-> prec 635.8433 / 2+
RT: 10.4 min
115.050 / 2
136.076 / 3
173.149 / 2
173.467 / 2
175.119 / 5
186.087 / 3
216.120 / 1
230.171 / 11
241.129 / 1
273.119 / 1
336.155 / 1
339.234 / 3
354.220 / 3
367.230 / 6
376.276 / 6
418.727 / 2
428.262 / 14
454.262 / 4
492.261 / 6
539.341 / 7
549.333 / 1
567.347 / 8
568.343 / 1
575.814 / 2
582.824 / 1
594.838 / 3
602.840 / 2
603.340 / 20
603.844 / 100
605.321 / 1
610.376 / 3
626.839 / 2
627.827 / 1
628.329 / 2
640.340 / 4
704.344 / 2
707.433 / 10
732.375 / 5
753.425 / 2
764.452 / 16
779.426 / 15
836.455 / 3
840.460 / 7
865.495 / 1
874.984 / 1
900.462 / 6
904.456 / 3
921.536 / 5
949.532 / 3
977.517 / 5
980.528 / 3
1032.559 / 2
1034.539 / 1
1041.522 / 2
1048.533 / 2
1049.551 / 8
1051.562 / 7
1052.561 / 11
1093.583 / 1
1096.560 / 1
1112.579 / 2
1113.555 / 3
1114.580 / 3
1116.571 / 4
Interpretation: [TMT6plex]-HSLPDGIM[Oxidation]R, 99%
Modifications: a TMT 6/10/11-plex tag on the N-terminus and oxidation on M8
Chemical formula: C51[13C]4H92N15[15N]O16S
Explained intensity: 56%
Cleavages seen: 7 of 8
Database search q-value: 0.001
Source protein: Adenosylhomocysteinase (CHLRE_03g204250v5, A8IXE0)
Organism: Chlamydomonas reinhardtii
Neutral mass: 1269.672 Da
Annotation:
m/z 175.119: y1
m/z 492.261: y4
m/z 704.344: y6
m/z 904.456: y8
m/z 367.230: b1
m/z 454.262: b2
m/z 567.347: b3
m/z 779.426: b5
m/z 836.455: b6
m/z 418.727: b6^2
m/z 949.532: b7
m/z 1096.560: b8
m/z 428.262: y4-64
m/z 640.340: y6-64
m/z 753.425: y7-64
m/z 840.460: y8-64
m/z 549.333: b3-18
m/z 339.234: a1
m/z 921.536: a7
m/z 603.844: precursor-64^2
m/z 626.839: precursor-18^2
m/z 230.171: intact tag

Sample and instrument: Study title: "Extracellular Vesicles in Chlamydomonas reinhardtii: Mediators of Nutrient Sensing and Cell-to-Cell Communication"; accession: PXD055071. The specimen is from Chlamydomonas reinhardtii. Conditions of this sample: material: extracellular vesicles from culture medium. The digestion used trypsin. Mass spectrometer Orbitrap Fusion, fragmentation HCD.